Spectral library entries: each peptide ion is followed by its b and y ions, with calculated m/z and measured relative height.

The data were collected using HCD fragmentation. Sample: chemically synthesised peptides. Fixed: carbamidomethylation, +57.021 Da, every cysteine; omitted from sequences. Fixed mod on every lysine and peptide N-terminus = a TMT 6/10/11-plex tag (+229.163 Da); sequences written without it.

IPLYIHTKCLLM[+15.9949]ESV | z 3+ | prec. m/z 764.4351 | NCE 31
    mz 205.118 intensity 158 y2
    mz 343.254 intensity 1000 b1
    mz 481.196 intensity 210 y4
    mz 483.802 intensity 316 b6(2+)
    mz 534.326 intensity 316 b7(2+)
    mz 553.391 intensity 263 b3
    mz 594.280 intensity 105 y5
    mz 712.955 intensity 474 b8(2+)
    mz 716.454 intensity 684 b4
    mz 731.883 intensity 158 y10(2+)
    mz 792.970 intensity 263 b9(2+)
    mz 829.539 intensity 790 b5
    mz 849.513 intensity 579 b10(2+)
    mz 867.395 intensity 53 y7
    mz 906.055 intensity 579 b11(2+)
    mz 975.026 intensity 421 y14(2+)
    mz 979.572 intensity 158 b12(2+)
    mz 1044.094 intensity 105 b13(2+)
    mz 1224.653 intensity 210 y8
    mz 1325.701 intensity 263 y9
    mz 1462.760 intensity 105 y10

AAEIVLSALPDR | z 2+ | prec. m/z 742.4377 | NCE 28
    mz 175.119 intensity 1000 y1
    mz 301.207 intensity 370 b1
    mz 372.244 intensity 240 b2
    mz 387.199 intensity 260 y3
    mz 500.283 intensity 80 y4
    mz 501.287 intensity 400 b3
    mz 571.320 intensity 60 y5
    mz 614.371 intensity 310 b4
    mz 658.352 intensity 150 y6
    mz 713.440 intensity 360 b5
    mz 771.436 intensity 170 y7
    mz 826.524 intensity 200 b6
    mz 870.504 intensity 190 y8
    mz 913.556 intensity 100 b7
    mz 983.588 intensity 180 y9
    mz 984.593 intensity 220 b8
    mz 1097.677 intensity 250 b9
    mz 1112.631 intensity 80 y10
    mz 1183.668 intensity 180 y11
    mz 1309.756 intensity 200 b11

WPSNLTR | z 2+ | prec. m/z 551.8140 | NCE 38
    mz 175.119 intensity 730 y1
    mz 276.167 intensity 70 y2
    mz 344.193 intensity 20 y6(2+)
    mz 389.251 intensity 130 y3
    mz 416.250 intensity 820 b1
    mz 503.294 intensity 40 y4
    mz 590.326 intensity 60 y5
    mz 600.334 intensity 90 b3
    mz 687.378 intensity 1000 y6
    mz 714.377 intensity 370 b4
    mz 827.461 intensity 120 b5

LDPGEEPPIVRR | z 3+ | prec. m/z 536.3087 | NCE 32
    mz 175.119 intensity 150 y1
    mz 320.716 intensity 130 y5(2+)
    mz 331.220 intensity 10 y2
    mz 343.254 intensity 70 b1
    mz 369.243 intensity 890 y6(2+)
    mz 430.288 intensity 30 y3
    mz 433.764 intensity 70 y7(2+)
    mz 458.281 intensity 1000 b2
    mz 543.373 intensity 30 y4
    mz 555.334 intensity 20 b3
    mz 575.322 intensity 890 y10(2+)
    mz 612.355 intensity 170 b4
    mz 640.425 intensity 210 y5
    mz 716.904 intensity 30 b11(2+)
    mz 737.478 intensity 170 y6
    mz 741.398 intensity 360 b5
    mz 866.521 intensity 10 y7
    mz 870.441 intensity 530 b6
    mz 995.563 intensity 20 y8

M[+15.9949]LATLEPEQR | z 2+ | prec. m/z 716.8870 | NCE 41
    mz 175.119 intensity 540 y1
    mz 303.178 intensity 860 y2
    mz 377.206 intensity 130 b1
    mz 432.220 intensity 20 y3
    mz 490.290 intensity 50 b2
    mz 529.273 intensity 1000 y4
    mz 561.327 intensity 60 b3
    mz 658.315 intensity 60 y5
    mz 662.374 intensity 80 b4
    mz 771.400 intensity 200 y6
    mz 775.459 intensity 20 b5
    mz 872.447 intensity 110 y7
    mz 904.501 intensity 30 b6
    mz 943.484 intensity 190 y8
    mz 1056.568 intensity 160 y9

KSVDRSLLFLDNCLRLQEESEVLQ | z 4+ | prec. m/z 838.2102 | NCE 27
    mz 147.076 intensity 430 y1
    mz 260.160 intensity 420 y2
    mz 359.229 intensity 20 y3
    mz 578.350 intensity 30 b11(3+)
    mz 759.437 intensity 20 b15(3+)
    mz 797.131 intensity 10 b16(3+)
    mz 839.817 intensity 30 b17(3+)
    mz 867.022 intensity 60 b11(2+)
    mz 882.832 intensity 30 b18(3+)
    mz 925.846 intensity 60 b19(3+)
    mz 954.856 intensity 70 b20(3+)
    mz 997.871 intensity 740 b21(3+)
    mz 1030.893 intensity 1000 b22(3+)
    mz 1068.588 intensity 470 b23(3+)

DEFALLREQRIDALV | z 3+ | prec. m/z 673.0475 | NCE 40
    mz 118.086 intensity 213 y1
    mz 231.170 intensity 213 y2
    mz 345.197 intensity 319 b1
    mz 474.240 intensity 468 b2
    mz 537.811 intensity 170 b7(2+)
    mz 550.315 intensity 21 y9(2+)
    mz 602.332 intensity 489 b8(2+)
    mz 606.857 intensity 21 y10(2+)
    mz 621.308 intensity 553 b3
    mz 663.399 intensity 21 y11(2+)
    mz 666.361 intensity 234 b9(2+)
    mz 692.345 intensity 1000 b4
    mz 698.917 intensity 21 y12(2+)
    mz 744.412 intensity 85 b10(2+)
    mz 772.451 intensity 149 y13(2+)
    mz 800.954 intensity 43 b11(2+)
    mz 805.429 intensity 511 b5
    mz 814.478 intensity 255 y7
    mz 836.973 intensity 298 y14(2+)
    mz 858.468 intensity 64 b12(2+)
    mz 918.513 intensity 128 b6
    mz 943.521 intensity 170 y8

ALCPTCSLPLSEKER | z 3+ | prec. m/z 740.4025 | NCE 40
    mz 175.119 intensity 290 y1
    mz 301.207 intensity 440 b1
    mz 304.162 intensity 20 y2
    mz 331.213 intensity 70 y3(2+)
    mz 414.291 intensity 400 b2
    mz 544.319 intensity 300 y7(2+)
    mz 574.322 intensity 1000 b3
    mz 600.861 intensity 70 y8(2+)
    mz 644.377 intensity 70 y9(2+)
    mz 661.419 intensity 90 y3
    mz 724.392 intensity 40 y10(2+)
    mz 772.422 intensity 190 b5
    mz 774.916 intensity 40 y11(2+)
    mz 790.462 intensity 60 y4
    mz 823.443 intensity 180 y12(2+)
    mz 877.494 intensity 170 y5
    mz 903.458 intensity 110 y13(2+)
    mz 932.453 intensity 130 b6
    mz 990.578 intensity 100 y6
    mz 1019.485 intensity 220 b7
    mz 1087.631 intensity 980 y7
    mz 1132.569 intensity 90 b8
    mz 1200.715 intensity 80 y8
    mz 1287.747 intensity 120 y9
    mz 1447.778 intensity 80 y10
    mz 1645.878 intensity 130 y12